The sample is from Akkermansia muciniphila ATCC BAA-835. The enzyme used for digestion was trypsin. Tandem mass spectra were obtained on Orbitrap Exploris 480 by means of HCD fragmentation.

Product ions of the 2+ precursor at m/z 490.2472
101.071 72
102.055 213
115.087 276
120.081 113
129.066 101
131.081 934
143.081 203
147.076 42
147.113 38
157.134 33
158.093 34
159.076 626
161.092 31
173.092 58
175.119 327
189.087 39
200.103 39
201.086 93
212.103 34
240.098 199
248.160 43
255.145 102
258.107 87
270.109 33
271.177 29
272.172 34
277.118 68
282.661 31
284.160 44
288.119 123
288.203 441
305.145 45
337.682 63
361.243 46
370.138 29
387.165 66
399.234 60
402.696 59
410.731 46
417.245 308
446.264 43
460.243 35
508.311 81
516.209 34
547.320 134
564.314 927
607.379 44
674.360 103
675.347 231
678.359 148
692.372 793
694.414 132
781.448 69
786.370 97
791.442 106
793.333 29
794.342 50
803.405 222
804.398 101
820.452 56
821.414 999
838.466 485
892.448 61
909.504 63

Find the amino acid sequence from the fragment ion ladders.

Precursor m/z 490.2472 at 2+ works out to 978.480 Da neutral mass.

y ions read from the C-terminal end; the starting point is water plus a proton (19.018):
y1 175.119: +156.101 = R
y2 288.203: +113.084 = L/I
y3 417.245: +129.042 = E
y4 564.314: +147.069 = F
y5 692.372: +128.058 = Q
y6 821.414: +129.042 = E
y7 892.448: +71.034 = A
From the end of the y ladder to the whole peptide (MH+): 87.04 = S

b ions read from the N-terminal end; the starting point is a proton (1.007):
b2 159.076: +158.069 = a gap consistent with A + S, or G + T
b3 288.119: +129.043 = E

The matching sequence is SAEQFEIR, which has a calculated mass of 978.477 Da. The mass differences alone cannot distinguish L from I.

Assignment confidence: 99%
Explained peaks: [(101.071, "imm Q"), (102.055, "imm E"), (120.081, "imm F"), (131.081, "a2"), (158.093, "y1-NH3"), (159.076, "b2"), (173.092, "int(AE-CO)"), (175.119, "y1"), (201.086, "int(AE)"), (240.098, "int(EQ-H2O)"), (258.107, "int(EQ)"), (270.109, "b3-H2O"), (271.177, "y2-NH3"), (277.118, "int(FE)"), (282.661, "y4^2"), (288.119, "b3"), (288.203, "y2"), (337.682, "y5-H2O^2"), (399.234, "y3-H2O"), (402.696, "y6-NH3^2"), (417.245, "y3"), (564.314, "y4"), (674.360, "y5-H2O"), (675.347, "y5-NH3"), (692.372, "y5"), (803.405, "y6-H2O"), (821.414, "y6"), (892.448, "y7")]
Likely co-fragmented peptide: AAGSSVFLTK/2 at m/z 490.77, with b2 143.081, y1 147.113, b3 200.103, y2 248.160, y3 361.243, y4 508.311, y5 607.379, y6 694.414, y7 781.448, y8 838.466, y9 909.504